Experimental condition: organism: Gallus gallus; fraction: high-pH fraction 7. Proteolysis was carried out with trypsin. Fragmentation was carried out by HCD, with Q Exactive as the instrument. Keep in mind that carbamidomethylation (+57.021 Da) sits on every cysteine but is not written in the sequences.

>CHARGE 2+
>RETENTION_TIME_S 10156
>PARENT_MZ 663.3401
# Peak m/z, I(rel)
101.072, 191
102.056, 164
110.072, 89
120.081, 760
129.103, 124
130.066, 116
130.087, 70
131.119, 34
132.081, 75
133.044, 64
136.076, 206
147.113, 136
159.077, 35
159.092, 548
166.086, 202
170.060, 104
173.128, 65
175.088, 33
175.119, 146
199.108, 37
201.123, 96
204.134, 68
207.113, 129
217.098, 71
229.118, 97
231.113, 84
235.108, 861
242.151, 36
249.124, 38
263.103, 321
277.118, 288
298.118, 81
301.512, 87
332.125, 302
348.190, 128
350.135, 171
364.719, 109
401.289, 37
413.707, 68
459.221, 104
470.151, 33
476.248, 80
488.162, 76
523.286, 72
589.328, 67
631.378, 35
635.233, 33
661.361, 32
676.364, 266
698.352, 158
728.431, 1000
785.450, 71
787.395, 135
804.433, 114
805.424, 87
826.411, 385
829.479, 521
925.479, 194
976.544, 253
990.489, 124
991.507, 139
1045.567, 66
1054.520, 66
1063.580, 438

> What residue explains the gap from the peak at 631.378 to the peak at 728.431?
A gap of 97.053 fits proline (P), residue mass 97.053.

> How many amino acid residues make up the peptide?
It contains 11 residues.

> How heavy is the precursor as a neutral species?
The expression (m/z − 1.00728) × 2 evaluates to 1324.666 Da.

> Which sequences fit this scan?
DFSFTPTEILR
Match confidence: firm

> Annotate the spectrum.
y6 728.431, a2 235.108, imm F 120.081, y7 829.479, y9 1063.580, b2 263.103, b3-H2O 332.125, y8 976.544, b3 350.135, imm E 102.056, y1 175.119, y6++ 364.719, int(FT-H2O) 231.113, y9-H2O++ 523.286, y9-H2O 1045.567, int(FT) 249.124, y3 401.289, int(TP) 199.108, y5 631.378
Probable co-eluting peptide: QDDEFCSIWQSLQGSGK [z=3] - y1 147.113, y2 204.134, y4 348.190, y5 476.248, b4 488.162, y6 589.328, b5 635.233, y7 676.364